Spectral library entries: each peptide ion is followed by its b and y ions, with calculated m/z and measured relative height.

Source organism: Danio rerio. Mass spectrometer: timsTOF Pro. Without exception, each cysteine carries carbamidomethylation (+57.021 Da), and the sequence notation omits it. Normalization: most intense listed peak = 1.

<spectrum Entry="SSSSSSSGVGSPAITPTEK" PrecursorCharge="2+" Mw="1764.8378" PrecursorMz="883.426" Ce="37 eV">
<mz_array>474.26 575.30 610.23 688.39 766.32 856.48 910.37 943.51 1000.53 1191.55</mz_array>
<intensity_array>1.000 0.213 0.383 0.277 0.426 0.575 0.766 0.958 0.192 0.404</intensity_array>
<ion>"y4" "y5" "b7" "y6" "b9" "y8" "b11" "y9" "y10" "b14"</ion>
</spectrum>

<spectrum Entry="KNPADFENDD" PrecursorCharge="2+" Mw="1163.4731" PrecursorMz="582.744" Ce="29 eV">
<mz_array>243.15 249.07 340.20 363.11 411.24 492.16 526.26 639.23 673.33 754.25 802.37 916.42 922.34 1031.44</mz_array>
<intensity_array>0.687 0.657 0.448 1.000 0.791 0.358 0.731 0.299 0.343 0.403 0.373 0.761 0.134 0.313</intensity_array>
<ion>"b2" "y2" "b3" "y3" "b4" "y4" "b5" "y5" "b6" "y6" "b7" "b8" "y8" "b9"</ion>
</spectrum>

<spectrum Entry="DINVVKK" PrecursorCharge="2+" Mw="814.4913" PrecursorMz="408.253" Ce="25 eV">
<mz_array>229.12 275.21 343.16 374.28 442.23 473.34 541.30 587.39 700.47</mz_array>
<intensity_array>0.310 0.244 0.315 0.736 0.264 0.208 0.137 1.000 0.244</intensity_array>
<ion>"b2" "y2" "b3" "y3" "b4" "y4" "b5" "y5" "y6"</ion>
</spectrum>

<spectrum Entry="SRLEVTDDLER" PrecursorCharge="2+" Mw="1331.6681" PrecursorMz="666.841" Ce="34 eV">
<mz_array>244.14 304.16 357.22 417.25 486.27 532.27 585.34 647.30 686.38 748.35 801.41 847.42 916.44 976.46 1029.52 1089.54</mz_array>
<intensity_array>0.662 0.559 0.353 1.000 0.338 0.809 0.779 0.515 0.147 0.735 0.662 0.618 0.412 0.412 0.706 0.265</intensity_array>
<ion>"b2" "y2" "b3" "y3" "b4" "y4" "b5" "y5" "b6" "y6" "b7" "y7" "b8" "y8" "b9" "y9"</ion>
</spectrum>

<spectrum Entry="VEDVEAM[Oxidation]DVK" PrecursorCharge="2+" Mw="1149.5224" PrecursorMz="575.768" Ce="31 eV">
<mz_array>344.15 361.21 443.21 508.24 579.28 643.29 708.32 790.33 807.39 922.42 1051.46</mz_array>
<intensity_array>0.824 0.753 0.506 0.118 1.000 0.282 0.106 0.506 0.306 0.871 0.141</intensity_array>
<ion>"b3" "y3" "b4" "y4" "y5" "b6" "y6" "b7" "y7" "y8" "y9"</ion>
</spectrum>

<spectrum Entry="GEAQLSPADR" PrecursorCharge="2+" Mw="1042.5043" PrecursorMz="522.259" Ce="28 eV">
<mz_array>386.17 458.24 499.25 545.27 586.28 658.35 786.41 857.45</mz_array>
<intensity_array>0.810 1.000 0.530 0.570 0.100 0.390 0.220 0.400</intensity_array>
<ion>"b4" "y4" "b5" "y5" "b6" "y6" "y7" "y8"</ion>
</spectrum>

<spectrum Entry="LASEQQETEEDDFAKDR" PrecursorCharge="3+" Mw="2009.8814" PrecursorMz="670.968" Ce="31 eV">
<mz_array>185.13 272.16 290.15 376.19 401.20 418.24 433.70 489.28 498.23 529.26 562.75 613.27 636.35 657.32 677.79 741.82 751.37 786.36 805.85 861.38 866.40 870.37 913.89 918.89 949.41 995.44 1124.49 1225.53 1375.55 1482.63</mz_array>
<intensity_array>0.178 0.166 0.040 0.413 0.251 0.624 0.283 0.206 0.178 0.089 0.162 0.158 0.243 0.243 0.542 0.202 0.036 0.105 0.287 0.231 0.300 0.150 1.000 0.036 0.397 0.036 0.049 0.073 0.045 0.036</intensity_array>
<ion>"b2" "b3" "y2" "y6^2+" "b4" "y3" "y7^2+" "y4" "y8^2+" "b5" "y9^2+" "y10^2+" "y5" "b6" "y11^2+" "y12^2+" "y6" "b7" "y13^2+" "b15^2+" "y7" "y14^2+" "y15^2+" "b16^2+" "y16^2+" "y8" "y9" "y10" "b12" "y12"</ion>
</spectrum>

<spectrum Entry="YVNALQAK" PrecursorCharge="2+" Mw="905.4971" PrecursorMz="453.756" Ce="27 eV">
<mz_array>263.14 346.21 377.18 448.22 459.29 530.33 644.37 743.44</mz_array>
<intensity_array>0.172 0.234 0.250 0.172 0.367 0.180 1.000 0.180</intensity_array>
<ion>"b2" "y3" "b3" "b4" "y4" "y5" "y6" "y7"</ion>
</spectrum>

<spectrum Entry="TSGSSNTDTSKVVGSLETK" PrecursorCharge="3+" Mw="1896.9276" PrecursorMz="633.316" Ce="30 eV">
<mz_array>248.16 333.14 367.21 377.20 416.74 480.79 490.29 534.22 574.83 577.32 632.34 632.80 634.34 635.26 682.87 733.41 739.89 750.29 783.40 825.89 826.92 832.48 851.34 855.43 898.95 960.57 1148.65 1165.53 1263.68</mz_array>
<intensity_array>0.255 0.292 0.438 0.168 0.307 0.153 0.255 0.474 0.234 0.153 0.474 0.131 0.788 0.131 0.328 0.956 0.759 0.387 0.328 0.066 0.679 0.073 0.241 1.000 0.628 0.153 0.066 0.314 0.453</intensity_array>
<ion>"y2" "b4" "y7^2+" "y3" "y8^2+" "y9^2+" "y4" "b6" "y11^2+" "y5" "y12^2+" "b13^2+" "y6" "b7" "y13^2+" "y7" "y14^2+" "b8" "y15^2+" "b17^2+" "y16^2+" "y8" "b9" "y17^2+" "y18^2+" "y9" "y11" "b12" "y12"</ion>
</spectrum>

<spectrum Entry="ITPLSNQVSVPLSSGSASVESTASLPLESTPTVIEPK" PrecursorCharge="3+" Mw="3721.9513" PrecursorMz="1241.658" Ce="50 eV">
<mz_array>244.17 373.21 425.28 486.29 512.31 585.36 626.35 655.86 754.41 783.46 853.48 884.51 885.48 940.51 950.00 971.54 999.54 1039.58 1150.60 1213.67 1249.72 1310.72 1342.70</mz_array>
<intensity_array>0.671 0.696 0.772 0.392 0.266 0.430 0.304 0.607 0.468 0.570 0.519 0.519 0.279 0.405 0.557 0.354 0.506 0.595 0.329 0.253 0.114 0.380 1.000</intensity_array>
<ion>"y2" "y3" "b4" "y4" "b5" "y5" "b6" "y12^2+" "b7" "y7" "b8" "y8" "y17^2+" "b9" "y18^2+" "y9" "y19^2+" "b10" "y23^2+" "y11" "b12" "y12" "y27^2+"</ion>
</spectrum>

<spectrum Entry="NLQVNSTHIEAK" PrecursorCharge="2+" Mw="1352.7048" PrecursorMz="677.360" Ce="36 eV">
<mz_array>218.15 228.13 347.19 356.19 455.26 460.28 569.30 597.34 656.34 698.38 785.42 899.46 998.53 1007.53 1126.59</mz_array>
<intensity_array>0.138 0.286 0.496 1.000 0.058 0.232 0.210 0.045 0.089 0.254 0.344 0.281 0.089 0.379 0.188</intensity_array>
<ion>"y2" "b2" "y3" "b3" "b4" "y4" "b5" "y5" "b6" "y6" "y7" "y8" "y9" "b9" "y10"</ion>
</spectrum>

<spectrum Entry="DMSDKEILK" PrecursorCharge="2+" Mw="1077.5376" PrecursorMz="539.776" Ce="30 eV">
<mz_array>247.07 260.20 334.11 373.28 449.13 502.32 577.23 630.42 706.27 745.45 819.36 832.48 932.44 963.52</mz_array>
<intensity_array>0.197 0.185 0.202 0.197 0.566 0.439 0.289 0.526 0.694 0.324 0.295 1.000 0.220 0.312</intensity_array>
<ion>"b2" "y2" "b3" "y3" "b4" "y4" "b5" "y5" "b6" "y6" "b7" "y7" "b8" "y8"</ion>
</spectrum>